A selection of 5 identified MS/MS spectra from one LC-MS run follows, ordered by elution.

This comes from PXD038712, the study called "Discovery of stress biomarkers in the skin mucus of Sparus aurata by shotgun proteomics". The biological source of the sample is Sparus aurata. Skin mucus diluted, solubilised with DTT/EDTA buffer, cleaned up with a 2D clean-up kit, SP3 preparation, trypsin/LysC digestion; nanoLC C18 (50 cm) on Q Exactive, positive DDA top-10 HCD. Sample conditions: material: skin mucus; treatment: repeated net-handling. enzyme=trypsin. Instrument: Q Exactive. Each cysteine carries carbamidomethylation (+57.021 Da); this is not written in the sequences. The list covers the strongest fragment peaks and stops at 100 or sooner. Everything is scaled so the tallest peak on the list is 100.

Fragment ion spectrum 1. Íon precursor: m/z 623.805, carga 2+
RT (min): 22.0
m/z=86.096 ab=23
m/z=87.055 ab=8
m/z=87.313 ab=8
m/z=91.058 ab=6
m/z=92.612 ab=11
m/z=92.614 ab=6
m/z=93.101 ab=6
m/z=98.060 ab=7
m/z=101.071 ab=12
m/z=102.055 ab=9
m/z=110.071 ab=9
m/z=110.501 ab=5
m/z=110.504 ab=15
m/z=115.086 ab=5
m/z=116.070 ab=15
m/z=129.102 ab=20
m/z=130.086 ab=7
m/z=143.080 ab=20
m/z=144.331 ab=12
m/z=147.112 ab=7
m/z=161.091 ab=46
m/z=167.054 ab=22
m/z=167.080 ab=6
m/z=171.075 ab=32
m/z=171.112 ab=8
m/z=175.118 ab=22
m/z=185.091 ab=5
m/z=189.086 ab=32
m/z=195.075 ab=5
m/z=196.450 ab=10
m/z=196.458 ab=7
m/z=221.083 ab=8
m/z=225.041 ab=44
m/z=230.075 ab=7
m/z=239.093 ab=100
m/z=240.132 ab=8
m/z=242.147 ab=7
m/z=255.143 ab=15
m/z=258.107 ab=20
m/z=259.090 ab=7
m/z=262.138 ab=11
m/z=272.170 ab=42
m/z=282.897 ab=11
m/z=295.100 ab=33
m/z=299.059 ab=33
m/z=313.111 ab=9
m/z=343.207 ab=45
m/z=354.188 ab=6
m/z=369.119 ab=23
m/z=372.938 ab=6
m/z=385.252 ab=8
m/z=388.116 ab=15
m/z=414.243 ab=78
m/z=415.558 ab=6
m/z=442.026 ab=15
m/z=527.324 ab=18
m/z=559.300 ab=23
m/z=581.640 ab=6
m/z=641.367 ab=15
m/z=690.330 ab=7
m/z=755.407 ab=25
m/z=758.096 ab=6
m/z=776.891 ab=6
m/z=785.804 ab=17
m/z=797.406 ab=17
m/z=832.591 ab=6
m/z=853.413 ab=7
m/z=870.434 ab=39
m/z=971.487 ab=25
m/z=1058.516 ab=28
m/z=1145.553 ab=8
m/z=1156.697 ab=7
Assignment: TSSTDNNIAAPR - almost certain
Mods: none
Intensity explained: 46%
Source protein: Calcium/calmodulin-dependent protein kinase 1Da (CAMK1D, A0A671XL04)
Protein's organism: Sparus aurata
Measured neutral mass: 1245.595 Da
Order not fixed by the main ion series: none
Explained peaks: [(86.096, "imm. L/I"), (87.055, "imm. N"), (115.086, "internal-AA-CO"), (143.080, "internal-AA"), (161.091, "a2"), (171.075, "b2-H2O"), (175.118, "y1"), (189.086, "b2"), (230.075, "internal-DN"), (240.132, "internal-AAP"), (255.143, "y2-NH3"), (258.107, "b3-H2O"), (272.170, "y2"), (343.207, "y3"), (414.243, "y4"), (527.324, "y5"), (641.367, "y6"), (755.407, "y7"), (853.413, "y8-NH3"), (870.434, "y8"), (971.487, "y9"), (1058.516, "y10"), (1145.553, "y11")]

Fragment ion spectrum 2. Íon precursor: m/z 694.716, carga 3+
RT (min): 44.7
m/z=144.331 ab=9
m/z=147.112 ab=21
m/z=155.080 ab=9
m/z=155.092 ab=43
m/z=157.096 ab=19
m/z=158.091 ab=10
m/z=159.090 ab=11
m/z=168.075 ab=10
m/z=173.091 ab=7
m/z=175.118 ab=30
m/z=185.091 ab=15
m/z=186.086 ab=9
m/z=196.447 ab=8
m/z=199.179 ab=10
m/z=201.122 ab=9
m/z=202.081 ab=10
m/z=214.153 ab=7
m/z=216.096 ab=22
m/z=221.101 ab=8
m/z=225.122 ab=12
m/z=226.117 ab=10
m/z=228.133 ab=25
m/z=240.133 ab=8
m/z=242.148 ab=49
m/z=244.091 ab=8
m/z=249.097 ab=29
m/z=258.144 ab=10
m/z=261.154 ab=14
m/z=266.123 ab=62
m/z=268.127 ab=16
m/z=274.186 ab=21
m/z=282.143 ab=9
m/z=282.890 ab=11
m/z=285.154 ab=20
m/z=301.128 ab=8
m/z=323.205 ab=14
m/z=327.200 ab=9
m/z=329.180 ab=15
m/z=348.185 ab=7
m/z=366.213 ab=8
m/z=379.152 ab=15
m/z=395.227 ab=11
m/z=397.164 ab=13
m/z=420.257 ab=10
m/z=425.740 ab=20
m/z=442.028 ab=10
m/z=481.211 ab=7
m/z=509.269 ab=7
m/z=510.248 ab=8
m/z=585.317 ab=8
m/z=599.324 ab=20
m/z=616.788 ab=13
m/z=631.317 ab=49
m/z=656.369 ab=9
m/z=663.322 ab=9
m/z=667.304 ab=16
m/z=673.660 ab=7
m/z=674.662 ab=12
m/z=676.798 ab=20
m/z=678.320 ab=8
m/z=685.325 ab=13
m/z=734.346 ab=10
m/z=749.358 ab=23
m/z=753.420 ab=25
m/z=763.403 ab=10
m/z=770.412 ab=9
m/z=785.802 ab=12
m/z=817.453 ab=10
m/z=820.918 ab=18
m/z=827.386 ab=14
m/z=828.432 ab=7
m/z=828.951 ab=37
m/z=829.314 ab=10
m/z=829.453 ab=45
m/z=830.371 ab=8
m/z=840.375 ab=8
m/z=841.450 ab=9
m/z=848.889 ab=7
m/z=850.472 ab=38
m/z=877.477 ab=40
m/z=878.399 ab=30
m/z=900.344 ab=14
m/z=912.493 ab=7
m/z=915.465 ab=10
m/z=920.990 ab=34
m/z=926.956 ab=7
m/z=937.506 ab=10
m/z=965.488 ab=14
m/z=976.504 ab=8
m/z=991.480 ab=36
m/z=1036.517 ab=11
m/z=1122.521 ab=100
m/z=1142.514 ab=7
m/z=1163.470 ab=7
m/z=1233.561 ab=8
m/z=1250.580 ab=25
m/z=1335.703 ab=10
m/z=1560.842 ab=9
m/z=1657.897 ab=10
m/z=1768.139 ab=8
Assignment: IQSPPPKPNVSSPPPNLANK - highly likely
Mods: none
Intensity explained: 26%
Source protein: Splicing factor proline/glutamine-rich (sfpq, A0A671YVS8)
Protein's organism: Sparus aurata
Measured neutral mass: 2081.126 Da
Order not fixed by the main ion series: I1-Q2, P5-S11, P15-A18
Explained peaks: [(147.112, "y1"), (214.153, "a2"), (225.122, "b2-NH3"), (242.148, "b2"), (261.154, "y2"), (282.143, "internal-SPP"), (323.205, "internal-PPK"), (329.180, "b3"), (420.257, "internal-PPPK"), (425.740, "y8(2+)"), (585.317, "y17(3+)"), (656.369, "y6"), (753.420, "y7"), (828.951, "y16(2+)"), (829.453, "y16(2+) isotope"), (850.472, "y8"), (877.477, "y17(2+)"), (920.990, "y18(2+)"), (937.506, "y9"), (976.504, "y19-NH3(2+)")]

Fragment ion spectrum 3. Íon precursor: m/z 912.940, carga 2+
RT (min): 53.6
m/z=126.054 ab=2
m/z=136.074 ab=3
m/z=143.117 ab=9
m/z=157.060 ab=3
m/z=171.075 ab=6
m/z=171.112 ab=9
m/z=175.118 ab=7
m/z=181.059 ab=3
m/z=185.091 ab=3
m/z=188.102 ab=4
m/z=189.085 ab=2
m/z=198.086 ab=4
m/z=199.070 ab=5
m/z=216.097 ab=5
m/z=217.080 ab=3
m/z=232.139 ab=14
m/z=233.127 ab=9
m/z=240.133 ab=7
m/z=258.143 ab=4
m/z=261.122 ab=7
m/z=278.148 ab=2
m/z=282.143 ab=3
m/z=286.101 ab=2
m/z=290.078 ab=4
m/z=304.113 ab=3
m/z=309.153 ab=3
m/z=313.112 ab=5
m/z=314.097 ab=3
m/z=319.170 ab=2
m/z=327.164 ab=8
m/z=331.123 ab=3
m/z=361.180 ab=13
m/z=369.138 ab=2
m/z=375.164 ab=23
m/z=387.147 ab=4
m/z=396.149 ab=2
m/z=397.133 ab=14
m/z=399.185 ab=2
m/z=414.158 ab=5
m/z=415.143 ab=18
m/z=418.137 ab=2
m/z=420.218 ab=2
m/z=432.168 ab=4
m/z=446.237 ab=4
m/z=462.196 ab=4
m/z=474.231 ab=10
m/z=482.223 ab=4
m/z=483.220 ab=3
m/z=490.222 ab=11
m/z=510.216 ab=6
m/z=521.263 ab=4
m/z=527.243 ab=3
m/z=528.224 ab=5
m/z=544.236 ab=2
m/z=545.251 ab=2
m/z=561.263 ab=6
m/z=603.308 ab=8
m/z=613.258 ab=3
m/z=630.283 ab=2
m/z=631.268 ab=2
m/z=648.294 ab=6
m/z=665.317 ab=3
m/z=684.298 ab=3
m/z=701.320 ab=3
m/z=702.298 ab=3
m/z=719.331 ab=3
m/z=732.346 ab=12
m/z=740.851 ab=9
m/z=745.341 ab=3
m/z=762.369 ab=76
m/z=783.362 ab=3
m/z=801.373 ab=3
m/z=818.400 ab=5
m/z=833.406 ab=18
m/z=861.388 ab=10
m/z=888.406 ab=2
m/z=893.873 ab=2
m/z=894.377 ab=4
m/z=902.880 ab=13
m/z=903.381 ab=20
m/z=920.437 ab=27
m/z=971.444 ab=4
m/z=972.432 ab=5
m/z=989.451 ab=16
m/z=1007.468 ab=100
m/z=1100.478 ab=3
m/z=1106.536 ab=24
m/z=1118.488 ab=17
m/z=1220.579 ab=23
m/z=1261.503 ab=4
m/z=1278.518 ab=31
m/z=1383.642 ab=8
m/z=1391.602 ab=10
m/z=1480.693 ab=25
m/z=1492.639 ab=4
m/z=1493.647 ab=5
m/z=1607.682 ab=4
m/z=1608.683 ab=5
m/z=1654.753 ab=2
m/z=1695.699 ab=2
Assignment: GISSPYNVSSAPGSTTGSR - almost certain
Mods: none
Intensity explained: 58%
Source protein: Desmoplakin b (LOC115591463, A0A671W225)
Protein's organism: Sparus aurata
Measured neutral mass: 1823.865 Da
Order not fixed by the main ion series: G1-I2, G13-S14, G17-S18
Explained peaks: [(136.074, "imm. Y"), (143.117, "a2"), (171.075, "internal-ST-H2O"), (171.112, "b2"), (175.118, "y1"), (185.091, "internal-SP"), (189.085, "internal-ST"), (233.127, "internal-PY-CO"), (240.133, "b3-H2O"), (258.143, "b3"), (261.122, "internal-PY"), (319.170, "y3"), (327.164, "b4-H2O"), (375.164, "internal-PYN"), (420.218, "y4"), (462.196, "internal-SPYN"), (474.231, "internal-PYNV"), (521.263, "y5"), (561.263, "internal-PYNVS"), (648.294, "y7-NH3"), (665.317, "y7"), (701.320, "b7-H2O"), (702.298, "b7-NH3"), (719.331, "b7"), (740.851, "y15(2+)"), (745.341, "y8-NH3"), (762.369, "y8"), (801.373, "b8-NH3"), (818.400, "b8"), (833.406, "y9"), (888.406, "b9-NH3"), (920.437, "y10"), (989.451, "y11-H2O"), (1007.468, "y11"), (1106.536, "y12"), (1220.579, "y13"), (1383.642, "y14"), (1480.693, "y15"), (1654.753, "y17")]

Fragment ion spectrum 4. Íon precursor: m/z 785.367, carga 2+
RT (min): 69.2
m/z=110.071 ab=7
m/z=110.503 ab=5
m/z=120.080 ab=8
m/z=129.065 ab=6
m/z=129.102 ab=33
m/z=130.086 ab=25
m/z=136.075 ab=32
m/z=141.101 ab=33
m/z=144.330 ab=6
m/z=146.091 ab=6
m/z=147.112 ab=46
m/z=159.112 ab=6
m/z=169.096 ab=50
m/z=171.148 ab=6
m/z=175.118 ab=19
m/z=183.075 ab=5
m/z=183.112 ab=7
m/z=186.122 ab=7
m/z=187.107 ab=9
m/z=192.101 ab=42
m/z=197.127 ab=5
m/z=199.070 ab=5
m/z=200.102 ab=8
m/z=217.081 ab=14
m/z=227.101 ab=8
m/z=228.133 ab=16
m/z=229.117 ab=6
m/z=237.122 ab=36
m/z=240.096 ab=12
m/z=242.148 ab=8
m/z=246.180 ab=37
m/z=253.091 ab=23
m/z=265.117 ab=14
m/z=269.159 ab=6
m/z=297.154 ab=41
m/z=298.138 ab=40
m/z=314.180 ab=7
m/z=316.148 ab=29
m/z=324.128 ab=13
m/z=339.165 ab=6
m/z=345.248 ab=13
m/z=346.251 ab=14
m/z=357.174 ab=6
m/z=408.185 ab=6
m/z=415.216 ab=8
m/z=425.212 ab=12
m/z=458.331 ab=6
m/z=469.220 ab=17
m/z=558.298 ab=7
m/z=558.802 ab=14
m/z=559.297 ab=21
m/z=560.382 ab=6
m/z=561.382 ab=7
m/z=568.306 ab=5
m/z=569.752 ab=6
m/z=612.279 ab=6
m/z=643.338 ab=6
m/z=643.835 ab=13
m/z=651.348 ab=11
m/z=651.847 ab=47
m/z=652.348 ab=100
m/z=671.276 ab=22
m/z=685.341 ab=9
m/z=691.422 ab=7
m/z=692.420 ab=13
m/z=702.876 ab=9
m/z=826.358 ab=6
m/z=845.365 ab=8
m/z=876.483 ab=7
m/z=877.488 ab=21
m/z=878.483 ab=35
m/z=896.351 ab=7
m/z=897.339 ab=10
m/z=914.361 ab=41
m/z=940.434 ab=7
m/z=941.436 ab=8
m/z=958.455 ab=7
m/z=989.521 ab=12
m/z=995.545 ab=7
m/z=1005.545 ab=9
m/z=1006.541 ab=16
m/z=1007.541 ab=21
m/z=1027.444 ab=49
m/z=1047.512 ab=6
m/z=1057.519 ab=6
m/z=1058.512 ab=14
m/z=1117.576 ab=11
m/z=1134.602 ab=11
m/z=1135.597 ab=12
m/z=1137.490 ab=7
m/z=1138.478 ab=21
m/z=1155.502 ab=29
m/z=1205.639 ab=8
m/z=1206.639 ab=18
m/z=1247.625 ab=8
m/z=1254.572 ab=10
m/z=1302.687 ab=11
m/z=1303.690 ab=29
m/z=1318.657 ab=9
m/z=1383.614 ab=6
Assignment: VSEVQLQDSDYMR - almost certain
Mods: none
Intensity explained: 27%
Source protein: Deoxynucleoside triphosphate triphosphohydrolase SAMHD1 (SAMHD1, A0A671W7M4)
Protein's organism: Sparus aurata
Measured neutral mass: 1568.719 Da
Order not fixed by the main ion series: V1-S2, Q7-D8, S9-D10, Y11-M12
Explained peaks: [(136.075, "imm. Y"), (159.112, "a2"), (169.096, "b2-H2O"), (175.118, "y1"), (187.107, "b2"), (298.138, "b3-H2O"), (316.148, "b3"), (339.165, "internal-EVQ-H2O"), (357.174, "internal-EVQ"), (415.216, "b4"), (469.220, "y3"), (671.276, "y5"), (896.351, "y7-H2O"), (897.339, "y7-NH3"), (914.361, "y7"), (1027.444, "y8"), (1137.490, "y9-H2O"), (1138.478, "y9-NH3"), (1155.502, "y9"), (1254.572, "y10"), (1383.614, "y11")]

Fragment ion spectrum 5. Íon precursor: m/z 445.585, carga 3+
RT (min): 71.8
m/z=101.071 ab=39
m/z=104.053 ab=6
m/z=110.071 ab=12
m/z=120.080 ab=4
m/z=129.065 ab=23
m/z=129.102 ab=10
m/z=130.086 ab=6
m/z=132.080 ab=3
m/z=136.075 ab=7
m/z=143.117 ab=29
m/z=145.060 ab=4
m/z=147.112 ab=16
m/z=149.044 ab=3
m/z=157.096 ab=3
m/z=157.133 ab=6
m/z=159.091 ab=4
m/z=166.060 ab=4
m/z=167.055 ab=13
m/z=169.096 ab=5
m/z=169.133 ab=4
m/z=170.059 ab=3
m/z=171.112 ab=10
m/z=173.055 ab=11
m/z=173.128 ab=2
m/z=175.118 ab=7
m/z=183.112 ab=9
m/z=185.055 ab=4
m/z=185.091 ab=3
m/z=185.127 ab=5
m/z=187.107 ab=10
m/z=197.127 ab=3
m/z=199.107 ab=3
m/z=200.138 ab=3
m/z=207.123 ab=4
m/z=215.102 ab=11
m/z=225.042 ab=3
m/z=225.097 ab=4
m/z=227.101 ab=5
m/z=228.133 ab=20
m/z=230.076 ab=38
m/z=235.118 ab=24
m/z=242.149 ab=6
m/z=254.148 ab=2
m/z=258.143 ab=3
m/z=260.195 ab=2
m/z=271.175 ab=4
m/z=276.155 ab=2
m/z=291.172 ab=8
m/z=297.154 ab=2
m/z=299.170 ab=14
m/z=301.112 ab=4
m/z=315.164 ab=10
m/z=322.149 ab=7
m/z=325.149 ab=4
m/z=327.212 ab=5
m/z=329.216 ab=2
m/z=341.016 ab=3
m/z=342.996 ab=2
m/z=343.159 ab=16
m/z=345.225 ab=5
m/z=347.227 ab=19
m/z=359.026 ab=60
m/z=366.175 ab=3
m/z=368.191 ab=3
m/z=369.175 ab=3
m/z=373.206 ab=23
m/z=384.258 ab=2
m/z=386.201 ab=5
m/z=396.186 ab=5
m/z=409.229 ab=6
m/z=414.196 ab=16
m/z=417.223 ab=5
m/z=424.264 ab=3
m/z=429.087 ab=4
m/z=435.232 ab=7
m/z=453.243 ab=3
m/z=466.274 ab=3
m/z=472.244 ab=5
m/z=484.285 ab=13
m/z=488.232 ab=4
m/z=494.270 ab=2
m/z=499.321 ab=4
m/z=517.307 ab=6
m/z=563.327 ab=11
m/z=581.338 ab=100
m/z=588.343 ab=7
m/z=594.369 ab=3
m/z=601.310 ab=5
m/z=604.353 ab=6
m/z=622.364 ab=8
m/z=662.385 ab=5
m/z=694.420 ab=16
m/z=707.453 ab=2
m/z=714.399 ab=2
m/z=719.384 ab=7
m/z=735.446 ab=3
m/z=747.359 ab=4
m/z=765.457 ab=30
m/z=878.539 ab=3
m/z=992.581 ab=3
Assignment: GAVDGGLAIPHSLK - almost certain
Mods: none
Intensity explained: 49%
Source protein: Large ribosomal subunit protein uL18 (RPL5, A0A671XQT6)
Protein's organism: Sparus aurata
Measured neutral mass: 1333.733 Da
Order not fixed by the main ion series: G1-A2
Explained peaks: [(101.071, "a2"), (110.071, "imm. H"), (129.065, "b2"), (129.102, "y1-H2O"), (130.086, "y1-NH3"), (147.112, "y1"), (200.138, "a3"), (228.133, "b3"), (230.076, "internal-DGG"), (242.149, "internal-GLA"), (260.195, "y2"), (291.172, "y5(2+)"), (299.170, "internal-GGLA"), (315.164, "a4"), (322.149, "internal-PHS"), (325.149, "b4-H2O"), (329.216, "y3-H2O"), (343.159, "b4"), (347.227, "y3"), (435.232, "internal-IPHS"), (466.274, "y4-H2O"), (484.285, "y4"), (563.327, "y5-H2O"), (581.338, "y5"), (694.420, "y6"), (765.457, "y7"), (878.539, "y8"), (992.581, "y10")]